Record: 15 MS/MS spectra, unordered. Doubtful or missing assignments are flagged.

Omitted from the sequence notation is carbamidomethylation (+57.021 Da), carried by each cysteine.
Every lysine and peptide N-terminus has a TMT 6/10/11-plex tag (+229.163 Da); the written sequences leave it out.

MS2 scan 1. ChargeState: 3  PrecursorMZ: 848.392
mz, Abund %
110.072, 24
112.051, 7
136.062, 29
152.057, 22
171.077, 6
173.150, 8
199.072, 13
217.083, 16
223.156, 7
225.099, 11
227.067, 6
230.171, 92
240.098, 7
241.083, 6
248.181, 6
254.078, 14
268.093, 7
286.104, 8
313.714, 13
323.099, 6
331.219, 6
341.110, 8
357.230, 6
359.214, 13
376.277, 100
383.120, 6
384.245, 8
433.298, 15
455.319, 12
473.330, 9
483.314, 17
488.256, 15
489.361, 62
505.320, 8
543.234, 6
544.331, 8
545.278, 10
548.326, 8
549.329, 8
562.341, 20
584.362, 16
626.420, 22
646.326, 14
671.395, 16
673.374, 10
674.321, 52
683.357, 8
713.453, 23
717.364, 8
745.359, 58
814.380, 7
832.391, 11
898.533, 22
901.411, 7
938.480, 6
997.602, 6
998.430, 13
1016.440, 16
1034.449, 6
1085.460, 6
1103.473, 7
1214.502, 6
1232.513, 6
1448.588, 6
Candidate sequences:
- EEGEASSDS[Phospho]ESEVGQSHIK 0.50
- EEGEASSDSES[Phospho]EVGQSHIK 0.35
- EEGEASS[Phospho]DSESEVGQSHIK 0.10
Positional isomers that this scan does not fully resolve.
Protein's organism: Mus musculus
Identified fragments, taking the likeliest candidate: 110.072 [H immonium]; 199.072 [ES-H2O internal]; 217.083 [ES internal]; 225.099 [SH internal]; 230.171 [cleaved tag]; 313.714 [y3++]; 331.219 [a1]; 357.230 [y4++]; 359.214 [b1]; 376.277 [y1]; 488.256 [b2]; 489.361 [y2]; 545.278 [b3]; 626.420 [y3]; 646.326 [a4]; 674.321 [b4]; 713.453 [y4]; 717.364 [a5]; 745.359 [b5]; 814.380 [b6-H2O]; 832.391 [b6]; 898.533 [y6]; 901.411 [b7-H2O]; 997.602 [y7]; 1016.440 [b8-H2O]; 1034.449 [b8]; 1103.473 [b9-H3PO4]; 1232.513 [b10-H3PO4]; 1448.588 [b12-H3PO4]

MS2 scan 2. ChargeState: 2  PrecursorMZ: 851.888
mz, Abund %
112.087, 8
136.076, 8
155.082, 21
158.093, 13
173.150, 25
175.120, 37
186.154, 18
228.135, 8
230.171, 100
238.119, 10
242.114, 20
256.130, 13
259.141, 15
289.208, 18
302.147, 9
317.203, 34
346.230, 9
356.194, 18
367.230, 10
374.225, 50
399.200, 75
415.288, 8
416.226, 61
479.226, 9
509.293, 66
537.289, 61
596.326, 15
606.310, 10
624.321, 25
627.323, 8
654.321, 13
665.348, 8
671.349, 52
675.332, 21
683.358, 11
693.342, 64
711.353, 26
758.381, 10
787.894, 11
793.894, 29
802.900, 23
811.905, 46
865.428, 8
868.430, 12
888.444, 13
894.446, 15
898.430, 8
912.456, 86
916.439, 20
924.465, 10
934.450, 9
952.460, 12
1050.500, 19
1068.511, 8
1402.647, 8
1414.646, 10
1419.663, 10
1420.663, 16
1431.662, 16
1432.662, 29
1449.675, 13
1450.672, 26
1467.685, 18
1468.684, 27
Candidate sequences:
- SGYSS[Phospho]PGSPGTPGSR 0.95
Chemical formula: C65[13C]4H109N19[15N]O28P
Matched intensity: 63%
Protein's organism: Mus musculus
Identified fragments: 112.087 [R-NH3 immonium]; 136.076 [Y immonium]; 155.082 [PG internal]; 158.093 [y1-NH3]; 175.120 [y1]; 230.171 [cleaved tag]; 238.119 [PGT-H2O internal]; 242.114 [PGS internal]; 256.130 [PGT internal]; 289.208 [a1]; 302.147 [y3-NH3]; 317.203 [b1]; 346.230 [a2]; 374.225 [b2]; 399.200 [y4-NH3]; 416.226 [y4]; 509.293 [a3]; 537.289 [b3]; 596.326 [a4]; 606.310 [b4-H2O]; 624.321 [b4]; 654.321 [y7-NH3]; 671.349 [y7]; 693.342 [b5-H3PO4]; 758.381 [y8]; 802.900 [parent-H3PO4++]; 894.446 [y10-H2O]; 912.456 [y10]; 934.450 [b8-H3PO4]; 1068.511 [y12-H3PO4]

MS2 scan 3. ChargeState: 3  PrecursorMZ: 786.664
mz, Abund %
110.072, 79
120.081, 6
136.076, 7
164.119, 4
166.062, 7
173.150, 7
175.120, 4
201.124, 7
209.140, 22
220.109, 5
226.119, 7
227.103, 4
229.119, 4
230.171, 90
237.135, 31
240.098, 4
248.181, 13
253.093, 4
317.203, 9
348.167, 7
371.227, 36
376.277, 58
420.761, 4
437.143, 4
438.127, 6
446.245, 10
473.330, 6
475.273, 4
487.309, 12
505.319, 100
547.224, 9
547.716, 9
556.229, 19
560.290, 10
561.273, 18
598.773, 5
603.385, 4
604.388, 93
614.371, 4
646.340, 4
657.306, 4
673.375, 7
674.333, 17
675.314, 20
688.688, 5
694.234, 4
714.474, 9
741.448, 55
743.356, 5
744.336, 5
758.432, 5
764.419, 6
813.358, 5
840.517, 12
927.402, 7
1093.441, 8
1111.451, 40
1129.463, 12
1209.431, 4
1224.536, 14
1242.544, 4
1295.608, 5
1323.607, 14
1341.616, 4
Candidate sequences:
- SEN[Deamidated]NS[Phospho]S[Phospho]NS[Phospho]DIVHVEK 0.50
- SENN[Deamidated]S[Phospho]S[Phospho]NS[Phospho]DIVHVEK 0.20
- SENNS[Phospho]S[Phospho]N[Deamidated]S[Phospho]DIVHVEK 0.20
Protein's organism: Mus musculus
Identified fragments, taking the likeliest candidate: 110.072 [H immonium]; 201.124 [DI-CO internal]; 209.140 [VH-CO internal]; 229.119 [DI internal]; 230.171 [cleaved tag]; 237.135 [VH internal]; 317.203 [b1]; 371.227 [y4++]; 376.277 [y1]; 420.761 [y5++]; 446.245 [b2]; 487.309 [y2-H2O]; 505.319 [y2]; 561.273 [b3]; 604.388 [y3]; 657.306 [b4-H2O]; 675.314 [b4]; 741.448 [y4]; 744.336 [b5-H3PO4]; 840.517 [y5]

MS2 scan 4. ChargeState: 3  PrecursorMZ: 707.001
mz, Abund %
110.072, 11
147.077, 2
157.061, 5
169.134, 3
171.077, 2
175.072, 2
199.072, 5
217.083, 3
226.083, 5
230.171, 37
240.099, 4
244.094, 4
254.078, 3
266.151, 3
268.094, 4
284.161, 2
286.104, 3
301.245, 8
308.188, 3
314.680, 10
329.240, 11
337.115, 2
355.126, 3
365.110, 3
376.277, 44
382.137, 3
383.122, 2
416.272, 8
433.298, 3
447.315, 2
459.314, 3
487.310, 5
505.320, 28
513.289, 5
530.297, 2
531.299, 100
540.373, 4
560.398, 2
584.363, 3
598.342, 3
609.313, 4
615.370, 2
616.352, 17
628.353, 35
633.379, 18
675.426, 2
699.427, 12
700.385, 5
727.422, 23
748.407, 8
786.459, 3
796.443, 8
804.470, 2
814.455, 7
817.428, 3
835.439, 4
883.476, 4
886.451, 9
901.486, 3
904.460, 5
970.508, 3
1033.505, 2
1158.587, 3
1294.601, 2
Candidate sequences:
- VSDPVSSSES[Phospho]SDQEK 0.65
- VSDPVSSS[Phospho]ESSDQEK 0.20
- VSDPVSSSESS[Phospho]DQEK 0.05
Positional isomers that this scan does not fully resolve.
Protein's organism: Mus musculus
Identified fragments, taking the likeliest candidate: 147.077 [SS-CO internal]; 157.061 [SS-H2O internal]; 175.072 [SS internal]; 199.072 [SE-H2O internal]; 217.083 [SE internal]; 230.171 [cleaved tag]; 244.094 [DQ internal]; 266.151 [PVS-H2O internal]; 284.161 [PVS internal]; 301.245 [a1]; 308.188 [y3-H2O++]; 329.240 [b1]; 376.277 [y1]; 416.272 [b2]; 487.310 [y2-H2O]; 505.320 [y2]; 513.289 [b3-H2O]; 531.299 [b3]; 615.370 [y3-H2O]; 616.352 [y3-NH3]; 628.353 [b4]; 633.379 [y3]; 699.427 [a5]; 727.422 [b5]; 748.407 [y4]; 786.459 [a6]; 796.443 [b6-H2O]; 814.455 [b6]; 817.428 [y5-H2O]; 835.439 [y5]; 883.476 [b7-H2O]; 901.486 [b7]; 904.460 [y6-H3PO4]; 970.508 [b8-H2O]; 1033.505 [y7-H3PO4]; 1294.601 [y10-H3PO4]

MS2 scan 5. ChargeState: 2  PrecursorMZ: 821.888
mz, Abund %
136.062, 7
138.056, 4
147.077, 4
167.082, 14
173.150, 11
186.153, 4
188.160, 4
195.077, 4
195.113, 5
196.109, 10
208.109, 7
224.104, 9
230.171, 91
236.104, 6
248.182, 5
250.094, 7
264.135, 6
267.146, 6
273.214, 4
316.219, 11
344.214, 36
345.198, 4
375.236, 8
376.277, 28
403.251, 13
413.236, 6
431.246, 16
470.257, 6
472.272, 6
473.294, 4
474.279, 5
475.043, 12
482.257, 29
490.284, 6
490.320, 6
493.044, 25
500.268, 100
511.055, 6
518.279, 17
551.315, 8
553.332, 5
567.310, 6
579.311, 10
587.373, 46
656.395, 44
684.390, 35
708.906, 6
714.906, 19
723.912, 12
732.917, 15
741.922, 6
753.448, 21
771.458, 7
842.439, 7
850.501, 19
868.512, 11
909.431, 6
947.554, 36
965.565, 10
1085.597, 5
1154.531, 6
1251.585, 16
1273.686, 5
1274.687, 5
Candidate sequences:
- NSS[Phospho]PPPS[Phospho]PNK 0.99
Chemical formula: C59[13C]8H111N15[15N]2O26P2
Matched intensity: 53%
Protein's organism: Mus musculus
Identified fragments: 195.113 [PP internal]; 230.171 [cleaved tag]; 316.219 [a1]; 344.214 [b1]; 376.277 [y1]; 403.251 [a2]; 413.236 [b2-H2O]; 431.246 [b2]; 473.294 [y2-NH3]; 474.279 [y7-H3PO4++]; 490.320 [y2]; 500.268 [b3-H3PO4]; 587.373 [y3]; 656.395 [y4-H3PO4]; 753.448 [y5-H3PO4]; 850.501 [y6-H3PO4]; 947.554 [y7-H3PO4]

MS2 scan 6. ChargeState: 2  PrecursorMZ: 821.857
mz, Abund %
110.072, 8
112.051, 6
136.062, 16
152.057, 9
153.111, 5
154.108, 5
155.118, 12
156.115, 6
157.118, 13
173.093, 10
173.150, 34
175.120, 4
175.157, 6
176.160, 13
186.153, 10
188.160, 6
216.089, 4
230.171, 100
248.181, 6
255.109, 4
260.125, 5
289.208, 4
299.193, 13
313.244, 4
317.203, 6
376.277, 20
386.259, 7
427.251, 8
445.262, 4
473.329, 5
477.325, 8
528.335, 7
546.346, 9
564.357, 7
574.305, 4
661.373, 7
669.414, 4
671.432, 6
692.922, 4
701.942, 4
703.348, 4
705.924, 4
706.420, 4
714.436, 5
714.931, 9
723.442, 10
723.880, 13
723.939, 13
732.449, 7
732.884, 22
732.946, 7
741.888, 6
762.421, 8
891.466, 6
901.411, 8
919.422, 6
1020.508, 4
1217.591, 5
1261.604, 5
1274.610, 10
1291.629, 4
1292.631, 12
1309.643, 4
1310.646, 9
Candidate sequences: none found

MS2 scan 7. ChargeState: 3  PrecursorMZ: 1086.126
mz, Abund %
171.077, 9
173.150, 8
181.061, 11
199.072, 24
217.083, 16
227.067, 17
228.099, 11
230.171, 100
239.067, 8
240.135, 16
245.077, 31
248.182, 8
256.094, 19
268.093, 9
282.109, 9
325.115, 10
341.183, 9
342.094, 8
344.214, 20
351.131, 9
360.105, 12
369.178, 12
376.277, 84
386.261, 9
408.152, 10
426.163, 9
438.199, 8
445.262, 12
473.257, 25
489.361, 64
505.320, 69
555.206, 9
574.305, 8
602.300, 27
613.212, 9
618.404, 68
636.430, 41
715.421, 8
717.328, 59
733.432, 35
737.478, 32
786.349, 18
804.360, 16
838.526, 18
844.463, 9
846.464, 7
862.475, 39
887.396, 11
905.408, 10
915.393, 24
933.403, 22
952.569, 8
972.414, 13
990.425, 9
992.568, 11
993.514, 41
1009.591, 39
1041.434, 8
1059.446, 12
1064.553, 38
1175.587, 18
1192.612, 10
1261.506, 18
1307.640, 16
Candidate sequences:
- NEEDSEGS[Phospho]SDEDEDEDGVGNTTFLK 0.75
- NEEDSEGSS[Phospho]DEDEDEDGVGNTTFLK 0.20
Positional isomers that this scan does not fully resolve.
Protein's organism: Mus musculus
Identified fragments, taking the likeliest candidate: 199.072 [SE-H2O internal]; 217.083 [SE internal]; 227.067 [ED-H2O internal]; 230.171 [cleaved tag]; 245.077 [ED internal]; 342.094 [DED-H2O internal]; 344.214 [b1]; 360.105 [DED internal]; 376.277 [y1]; 445.262 [a2]; 473.257 [b2]; 489.361 [y2]; 574.305 [a3]; 602.300 [b3]; 636.430 [y3]; 717.328 [b4]; 737.478 [y4]; 786.349 [b5-H2O]; 804.360 [b5]; 838.526 [y5]; 905.408 [a6]; 915.393 [b6-H2O]; 933.403 [b6]; 952.569 [y6]; 972.414 [b7-H2O]; 990.425 [b7]; 992.568 [y7-NH3]; 1009.591 [y7]; 1059.446 [b8-H3PO4]; 1261.506 [b10-H3PO4]

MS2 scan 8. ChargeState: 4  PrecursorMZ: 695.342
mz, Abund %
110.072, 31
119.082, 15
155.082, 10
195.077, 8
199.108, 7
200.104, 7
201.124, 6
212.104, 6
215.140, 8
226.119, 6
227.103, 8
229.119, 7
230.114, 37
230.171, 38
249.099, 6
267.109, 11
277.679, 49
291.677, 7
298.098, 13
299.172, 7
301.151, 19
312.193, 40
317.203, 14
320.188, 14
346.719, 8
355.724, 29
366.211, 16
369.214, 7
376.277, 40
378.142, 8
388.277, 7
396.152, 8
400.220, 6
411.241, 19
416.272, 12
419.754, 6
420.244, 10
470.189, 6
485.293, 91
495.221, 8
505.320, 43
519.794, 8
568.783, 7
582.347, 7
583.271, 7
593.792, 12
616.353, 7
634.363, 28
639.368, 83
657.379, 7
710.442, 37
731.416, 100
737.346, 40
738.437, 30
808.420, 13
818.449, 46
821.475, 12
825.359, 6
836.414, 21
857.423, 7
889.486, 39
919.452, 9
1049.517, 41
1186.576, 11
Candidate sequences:
- SVS[Phospho]PGVTQAVVEEHCASPEEK 0.99
Chemical formula: C109[13C]8H191N28[15N]2O43PS
Matched intensity: 76%
Protein's organism: Mus musculus
Identified fragments: 110.072 [H immonium]; 155.082 [PG internal]; 199.108 [PE-CO internal]; 200.104 [QA internal]; 201.124 [VT internal]; 212.104 [TQ-H2O internal]; 227.103 [PE internal]; 229.119 [VE internal]; 230.114 [TQ internal]; 230.171 [cleaved tag]; 249.099 [EH-H2O internal]; 267.109 [EH internal]; 298.098 [HC internal]; 299.172 [QAV internal]; 301.151 [TQA internal]; 317.203 [b1]; 366.211 [y4++]; 376.277 [y1]; 378.142 [EEH-H2O internal]; 388.277 [a2]; 396.152 [EEH internal]; 400.220 [VTQA internal]; 416.272 [b2]; 485.293 [b3-H3PO4]; 495.221 [VEEH internal]; 505.320 [y2]; 582.347 [b4-H3PO4]; 583.271 [b3]; 593.792 [y8++]; 616.353 [y3-H2O]; 634.363 [y3]; 639.368 [b5-H3PO4]; 731.416 [y4]; 737.346 [b5]; 738.437 [b6-H3PO4]; 808.420 [a6]; 818.449 [y5]; 836.414 [b6]; 857.423 [y13++]; 889.486 [y6]; 919.452 [b7-H2O]; 1049.517 [y7]; 1186.576 [y8]

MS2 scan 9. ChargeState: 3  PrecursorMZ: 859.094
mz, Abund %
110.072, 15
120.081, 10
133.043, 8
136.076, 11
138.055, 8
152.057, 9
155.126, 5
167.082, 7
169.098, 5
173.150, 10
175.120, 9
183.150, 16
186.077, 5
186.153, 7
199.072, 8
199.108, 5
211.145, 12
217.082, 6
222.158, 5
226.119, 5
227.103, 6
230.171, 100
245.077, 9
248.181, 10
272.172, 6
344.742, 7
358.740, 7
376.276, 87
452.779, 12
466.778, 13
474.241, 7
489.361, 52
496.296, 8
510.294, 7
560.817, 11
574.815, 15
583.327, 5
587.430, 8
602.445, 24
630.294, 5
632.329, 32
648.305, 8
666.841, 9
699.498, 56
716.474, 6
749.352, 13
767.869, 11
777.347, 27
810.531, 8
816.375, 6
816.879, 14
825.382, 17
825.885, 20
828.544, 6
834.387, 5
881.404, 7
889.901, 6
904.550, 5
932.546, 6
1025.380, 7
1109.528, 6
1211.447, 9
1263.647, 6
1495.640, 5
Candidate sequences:
- KESESEDS[Phospho]SDDEPLIK 0.85
- KESESEDSS[Phospho]DDEPLIK 0.15
Positional isomers that this scan does not fully resolve.
Chemical formula: C97[13C]12H179N21[15N]3O44P
Matched intensity: 67%
Protein's organism: Mus musculus
Identified fragments, taking the likeliest candidate: 183.150 [PL-CO internal]; 199.072 [ES-H2O internal]; 199.108 [EP-CO internal]; 211.145 [PL internal]; 217.082 [ES internal]; 227.103 [EP internal]; 230.171 [cleaved tag]; 245.077 [ED internal]; 358.740 [b2++]; 376.276 [y1]; 466.778 [b4++]; 489.361 [y2]; 510.294 [b5++]; 574.815 [b6++]; 587.430 [b1]; 602.445 [y3]; 632.329 [b7++]; 648.305 [y9-NH3++]; 666.841 [b8-H3PO4++]; 699.498 [y4]; 716.474 [b2]; 767.869 [b10-H3PO4++]; 810.531 [y5-H2O]; 825.382 [b11-H3PO4++]; 825.885 [b11-H3PO4++ M+1]; 828.544 [y5]; 889.901 [b12-H3PO4++]; 904.550 [a4]; 932.546 [b4]; 1263.647 [b7]

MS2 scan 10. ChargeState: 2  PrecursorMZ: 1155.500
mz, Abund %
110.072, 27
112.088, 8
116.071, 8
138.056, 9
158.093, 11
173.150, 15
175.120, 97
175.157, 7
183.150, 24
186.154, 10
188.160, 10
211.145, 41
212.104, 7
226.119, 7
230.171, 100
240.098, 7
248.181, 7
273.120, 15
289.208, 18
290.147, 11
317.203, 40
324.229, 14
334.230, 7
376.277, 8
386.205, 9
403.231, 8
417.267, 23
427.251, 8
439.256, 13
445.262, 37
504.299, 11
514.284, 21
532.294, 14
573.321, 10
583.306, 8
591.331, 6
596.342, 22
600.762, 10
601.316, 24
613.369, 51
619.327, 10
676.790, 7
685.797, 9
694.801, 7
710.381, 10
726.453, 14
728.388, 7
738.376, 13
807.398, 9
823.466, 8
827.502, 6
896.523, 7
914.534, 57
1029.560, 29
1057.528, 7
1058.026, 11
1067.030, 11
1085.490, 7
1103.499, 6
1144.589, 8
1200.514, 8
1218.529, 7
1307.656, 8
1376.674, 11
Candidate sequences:
- SQSS[Phospho]HS[Phospho]YDDSTLPLIDR 0.90
- SQS[Phospho]SHS[Phospho]YDDSTLPLIDR 0.05
Positional isomers that this scan does not fully resolve.
Chemical formula: C88[13C]4H147N24[15N]O40P2
Matched intensity: 75%
Protein's organism: Mus musculus
Identified fragments, taking the likeliest candidate: 110.072 [H immonium]; 112.088 [R-NH3 immonium]; 158.093 [y1-NH3]; 175.120 [y1]; 183.150 [LP-CO internal]; 211.145 [LP internal]; 230.171 [cleaved tag]; 273.120 [y2-NH3]; 289.208 [a1]; 290.147 [y2]; 317.203 [b1]; 324.229 [LPL internal]; 386.205 [y3-NH3]; 403.231 [y3]; 417.267 [a2]; 427.251 [b2-H2O]; 439.256 [PLID internal]; 445.262 [b2]; 504.299 [a3]; 514.284 [b3-H2O]; 532.294 [b3]; 596.342 [y5-NH3]; 601.316 [b4-H3PO4]; 613.369 [y5]; 726.453 [y6]; 738.376 [b5-H3PO4]; 827.502 [y7]; 896.523 [y8-H2O]; 914.534 [y8]; 1029.560 [y9]; 1144.589 [y10]; 1307.656 [y11]; 1376.674 [y12-H3PO4]

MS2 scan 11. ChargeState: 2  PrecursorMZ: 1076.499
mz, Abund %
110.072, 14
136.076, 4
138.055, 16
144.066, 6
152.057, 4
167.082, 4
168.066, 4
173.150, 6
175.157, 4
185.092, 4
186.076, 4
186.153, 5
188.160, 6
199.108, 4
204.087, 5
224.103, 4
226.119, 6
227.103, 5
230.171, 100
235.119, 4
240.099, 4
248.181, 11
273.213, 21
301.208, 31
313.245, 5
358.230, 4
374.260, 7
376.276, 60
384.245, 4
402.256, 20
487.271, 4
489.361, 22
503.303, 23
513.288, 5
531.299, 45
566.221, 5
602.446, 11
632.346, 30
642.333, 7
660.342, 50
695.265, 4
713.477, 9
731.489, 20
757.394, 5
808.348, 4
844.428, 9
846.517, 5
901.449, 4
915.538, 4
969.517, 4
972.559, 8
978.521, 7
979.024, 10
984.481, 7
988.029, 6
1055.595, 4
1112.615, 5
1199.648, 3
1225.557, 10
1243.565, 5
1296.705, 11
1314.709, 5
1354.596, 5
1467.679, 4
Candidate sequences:
- ATEEPSGT[Phospho]GS[Phospho]DELIK 0.95
Chemical formula: C79[13C]8H146N18[15N]2O38P2
Matched intensity: 71%
Protein's organism: Mus musculus
Identified fragments: 167.082 [PS-H2O internal]; 185.092 [PS internal]; 199.108 [EP-CO internal]; 227.103 [EP internal]; 230.171 [cleaved tag]; 273.213 [a1]; 301.208 [b1]; 374.260 [a2]; 376.276 [y1]; 384.245 [b2-H2O]; 402.256 [b2]; 489.361 [y2]; 503.303 [a3]; 513.288 [b3-H2O]; 531.299 [b3]; 602.446 [y3]; 632.346 [a4]; 642.333 [b4-H2O]; 660.342 [b4]; 713.477 [y4-H2O]; 731.489 [y4]; 757.394 [b5]; 844.428 [b6]; 846.517 [y5]; 901.449 [b7]; 915.538 [y6-H3PO4]; 972.559 [y7-H3PO4]; 984.481 [b8-H3PO4]

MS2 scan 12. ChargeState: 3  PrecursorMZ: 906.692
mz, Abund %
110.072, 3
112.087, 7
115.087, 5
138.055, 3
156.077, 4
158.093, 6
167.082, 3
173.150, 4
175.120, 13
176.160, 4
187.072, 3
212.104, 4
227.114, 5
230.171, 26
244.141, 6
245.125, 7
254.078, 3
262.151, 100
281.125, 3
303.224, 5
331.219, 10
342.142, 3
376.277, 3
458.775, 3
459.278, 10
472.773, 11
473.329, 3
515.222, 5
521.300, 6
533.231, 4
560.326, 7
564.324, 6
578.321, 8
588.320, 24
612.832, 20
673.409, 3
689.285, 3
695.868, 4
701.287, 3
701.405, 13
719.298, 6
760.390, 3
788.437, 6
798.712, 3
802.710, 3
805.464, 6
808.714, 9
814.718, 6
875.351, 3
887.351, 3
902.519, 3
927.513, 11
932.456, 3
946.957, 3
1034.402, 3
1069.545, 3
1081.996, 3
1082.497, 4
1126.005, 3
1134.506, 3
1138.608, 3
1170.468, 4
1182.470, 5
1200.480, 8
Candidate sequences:
- TQEISRPNS[Phospho]PS[Phospho]EGEGES[Phospho]SDSR 0.70
- TQEISRPNS[Phospho]PS[Phospho]EGEGESS[Phospho]DSR 0.25
Positional isomers that this scan does not fully resolve.
Protein's organism: Mus musculus
Identified fragments, taking the likeliest candidate: 112.087 [R-NH3 immonium]; 158.093 [y1-NH3]; 175.120 [y1]; 187.072 [EG internal]; 212.104 [PN internal]; 230.171 [cleaved tag]; 244.141 [y2-H2O]; 245.125 [y2-NH3]; 262.151 [y2]; 303.224 [a1]; 331.219 [b1]; 459.278 [b2]; 472.773 [b6++]; 521.300 [b7++]; 533.231 [y5-H3PO4]; 560.326 [a3]; 578.321 [b8++]; 588.320 [b3]; 612.832 [b9-H3PO4++]; 673.409 [a4]; 701.405 [b4]; 719.298 [y7-H3PO4]; 788.437 [b5]; 927.513 [b6-NH3]; 1034.402 [y10-H3PO4]; 1138.608 [b8-NH3]

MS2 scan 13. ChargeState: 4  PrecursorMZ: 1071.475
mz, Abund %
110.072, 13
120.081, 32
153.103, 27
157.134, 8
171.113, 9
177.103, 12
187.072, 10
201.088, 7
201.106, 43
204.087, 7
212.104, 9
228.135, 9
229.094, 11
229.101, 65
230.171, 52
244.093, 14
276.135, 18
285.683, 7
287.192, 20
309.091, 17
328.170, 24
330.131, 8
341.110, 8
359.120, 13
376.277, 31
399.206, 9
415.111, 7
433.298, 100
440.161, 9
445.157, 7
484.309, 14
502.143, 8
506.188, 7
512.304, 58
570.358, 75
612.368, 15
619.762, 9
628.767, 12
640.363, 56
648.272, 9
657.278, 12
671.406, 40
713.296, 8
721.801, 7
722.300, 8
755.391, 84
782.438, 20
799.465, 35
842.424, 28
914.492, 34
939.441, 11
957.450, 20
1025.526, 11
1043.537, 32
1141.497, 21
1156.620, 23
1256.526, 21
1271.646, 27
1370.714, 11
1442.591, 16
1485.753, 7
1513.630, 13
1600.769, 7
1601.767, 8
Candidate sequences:
- GPQQDSDS[Phospho]DDGEALGGNPMVAGFQDDVDIEDQTHGK 0.98
Chemical formula: C168[13C]8H271N46[15N]2O72PS
Matched intensity: 88%
Protein's organism: Mus musculus
Identified fragments: 110.072 [H immonium]; 120.081 [F immonium]; 171.113 [LG internal]; 187.072 [GE internal]; 201.088 [EA internal]; 201.106 [PM-CO internal]; 212.104 [NP internal]; 228.135 [LGG internal]; 229.094 [GGN internal]; 229.101 [PM internal]; 230.171 [cleaved tag]; 244.093 [QD internal]; 276.135 [FQ internal]; 285.683 [y3++]; 287.192 [b1]; 328.170 [PMV internal]; 330.131 [DDV internal]; 359.120 [QDD internal]; 376.277 [y1]; 399.206 [PMVA internal]; 433.298 [y2]; 445.157 [DDVD internal]; 484.309 [a3]; 506.188 [FQDD internal]; 512.304 [b3]; 570.358 [y3]; 612.368 [a4]; 640.363 [b4]; 671.406 [y4]; 755.391 [b5]; 782.438 [y5-NH3]; 799.465 [y5]; 842.424 [b6]; 914.492 [y6]; 939.441 [b7-H2O]; 957.450 [b7]; 1025.526 [y7-H2O]; 1043.537 [y7]; 1141.497 [b9-H3PO4]; 1156.620 [y8]; 1256.526 [b10-H3PO4]; 1271.646 [y9]; 1370.714 [y10]; 1442.591 [b12-H3PO4]; 1485.753 [y11]; 1513.630 [b13-H3PO4]; 1600.769 [y12]; 1601.767 [y12 M+1]

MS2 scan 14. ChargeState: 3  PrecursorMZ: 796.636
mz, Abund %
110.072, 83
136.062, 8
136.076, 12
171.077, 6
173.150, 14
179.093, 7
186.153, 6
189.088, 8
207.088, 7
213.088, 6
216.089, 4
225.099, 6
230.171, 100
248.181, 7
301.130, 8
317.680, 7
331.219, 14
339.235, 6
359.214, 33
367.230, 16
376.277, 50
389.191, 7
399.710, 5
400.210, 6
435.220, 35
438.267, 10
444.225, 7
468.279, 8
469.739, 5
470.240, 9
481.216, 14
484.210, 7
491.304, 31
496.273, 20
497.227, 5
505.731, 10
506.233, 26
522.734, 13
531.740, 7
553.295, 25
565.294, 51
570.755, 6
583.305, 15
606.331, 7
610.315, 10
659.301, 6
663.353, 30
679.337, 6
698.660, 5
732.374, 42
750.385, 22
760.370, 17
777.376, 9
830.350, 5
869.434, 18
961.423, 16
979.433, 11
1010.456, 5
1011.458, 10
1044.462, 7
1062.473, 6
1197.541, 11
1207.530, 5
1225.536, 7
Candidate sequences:
- EHS[Phospho]PDSDT[Phospho]YHS[Phospho]GDDK 0.45
- EHS[Phospho]PDS[Phospho]DTYHS[Phospho]GDDK 0.15
- EHS[Phospho]PDSDTY[Phospho]HS[Phospho]GDDK 0.15
- EHSPDS[Phospho]DT[Phospho]YHS[Phospho]GDDK 0.15
Positional isomers that this scan does not fully resolve.
Protein's organism: Mus musculus
Identified fragments, taking the likeliest candidate: 110.072 [H immonium]; 136.076 [Y immonium]; 213.088 [PD internal]; 230.171 [cleaved tag]; 301.130 [YH internal]; 331.219 [a1]; 359.214 [b1]; 376.277 [y1]; 389.191 [b5-H3PO4++]; 435.220 [y6-H3PO4++]; 468.279 [a2]; 484.210 [y6++]; 491.304 [y2]; 496.273 [b2]; 565.294 [b3-H3PO4]; 606.331 [y3]; 663.353 [y4]; 732.374 [y5-H3PO4]; 777.376 [b5-H3PO4]; 830.350 [y5]; 869.434 [y6-H3PO4]; 979.433 [b7-H3PO4]

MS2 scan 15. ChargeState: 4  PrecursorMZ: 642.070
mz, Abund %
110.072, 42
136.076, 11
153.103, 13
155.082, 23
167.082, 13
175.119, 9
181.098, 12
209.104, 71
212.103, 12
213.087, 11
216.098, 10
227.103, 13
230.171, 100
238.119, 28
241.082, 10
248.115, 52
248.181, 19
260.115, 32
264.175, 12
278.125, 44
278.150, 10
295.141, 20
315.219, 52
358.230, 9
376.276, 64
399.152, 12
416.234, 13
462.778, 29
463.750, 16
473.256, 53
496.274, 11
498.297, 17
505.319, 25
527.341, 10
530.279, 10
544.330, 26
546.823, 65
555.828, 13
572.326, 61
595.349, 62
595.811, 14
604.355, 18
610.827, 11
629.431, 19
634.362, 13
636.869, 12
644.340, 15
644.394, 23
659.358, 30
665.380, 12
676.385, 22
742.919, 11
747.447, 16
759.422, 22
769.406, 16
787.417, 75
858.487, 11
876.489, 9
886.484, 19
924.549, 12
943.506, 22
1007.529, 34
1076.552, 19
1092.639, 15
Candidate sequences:
- GEGVSQVGPGT[Phospho]PPAPES[Phospho]PRK 0.99
Chemical formula: C99[13C]8H177N27[15N]2O39P2
Matched intensity: 55%
Protein's organism: Mus musculus
Identified fragments: 155.082 [GP internal]; 212.103 [GPG internal]; 216.098 [SQ internal]; 227.103 [PE internal]; 230.171 [cleaved tag]; 315.219 [y3++]; 376.276 [y1]; 416.234 [b2]; 462.778 [y6-H3PO4++]; 473.256 [b3]; 498.297 [y7-H3PO4++]; 544.330 [a4]; 546.823 [y8-H3PO4++]; 572.326 [b4]; 595.349 [y9-H3PO4++]; 595.811 [y8++]; 629.431 [y3]; 644.340 [y9++]; 659.358 [b5]; 759.422 [a6]; 769.406 [b6-H2O]; 787.417 [b6]; 858.487 [a7]; 886.484 [b7]; 924.549 [y6-H3PO4]; 943.506 [b8]; 1092.639 [y8-H3PO4]

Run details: The biological source of the sample is Mus musculus.